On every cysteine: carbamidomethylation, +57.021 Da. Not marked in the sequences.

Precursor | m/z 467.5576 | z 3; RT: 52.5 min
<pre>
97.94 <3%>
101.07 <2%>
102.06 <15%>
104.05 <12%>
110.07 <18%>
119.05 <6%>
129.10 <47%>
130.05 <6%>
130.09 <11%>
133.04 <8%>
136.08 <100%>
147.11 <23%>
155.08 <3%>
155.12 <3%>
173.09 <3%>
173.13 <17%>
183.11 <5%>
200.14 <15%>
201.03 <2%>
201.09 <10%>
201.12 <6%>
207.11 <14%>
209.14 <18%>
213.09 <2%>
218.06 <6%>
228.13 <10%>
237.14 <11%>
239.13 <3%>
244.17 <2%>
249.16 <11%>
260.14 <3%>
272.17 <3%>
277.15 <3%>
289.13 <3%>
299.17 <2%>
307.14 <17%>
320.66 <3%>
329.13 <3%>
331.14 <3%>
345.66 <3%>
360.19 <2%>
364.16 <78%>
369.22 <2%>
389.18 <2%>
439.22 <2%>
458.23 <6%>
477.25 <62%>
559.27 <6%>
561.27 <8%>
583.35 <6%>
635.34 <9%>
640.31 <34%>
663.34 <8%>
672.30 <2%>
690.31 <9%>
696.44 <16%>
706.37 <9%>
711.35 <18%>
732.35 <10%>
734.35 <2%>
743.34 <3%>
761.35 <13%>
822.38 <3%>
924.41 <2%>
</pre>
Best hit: MKETAEAYLGCK, probability 99%
PTMs: only the fixed ones
Calculated mass: 1399.6476 Da
Intensity explained: 70%
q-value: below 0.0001
Protein match: Heat shock protein 70 (NEMVEDRAFT_v1g195315, A7T144)
Taxon: Nematostella vectensis
Precursor neutral mass: 1399.651 Da
Labelled peaks:
  102.06 Imm-E
  104.05 Imm-M
  129.10 y1-H2O
  130.09 y1-NH3
  133.04 Imm-C(cam)
  136.08 Imm-Y
  147.11 y1
  155.08 internal TA-H2O
  173.09 internal TA
  201.09 internal AE
  218.06 internal GC
  239.13 y4++
  249.16 internal YL-CO
  260.14 b2
  277.15 internal YL
  289.13 y2-H2O
  307.14 y2
  320.66 y5++
  331.14 internal LGC
  345.66 b6++
  364.16 y3
  389.18 b3
  477.25 y4
  561.27 b5
  640.31 y5
  672.30 b6-H2O
  690.31 b6
  711.35 y6
  743.34 b7-H2O
  761.35 b7
  822.38 y7-H2O
  924.41 b8

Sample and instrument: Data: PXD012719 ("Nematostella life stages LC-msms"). The origin of the sample is Nematostella vectensis. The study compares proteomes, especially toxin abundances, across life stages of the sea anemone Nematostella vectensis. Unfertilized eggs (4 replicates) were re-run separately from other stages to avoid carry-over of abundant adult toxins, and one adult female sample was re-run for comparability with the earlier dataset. The proteins underwent trypsin digestion. Instrument: Q Exactive, HCD.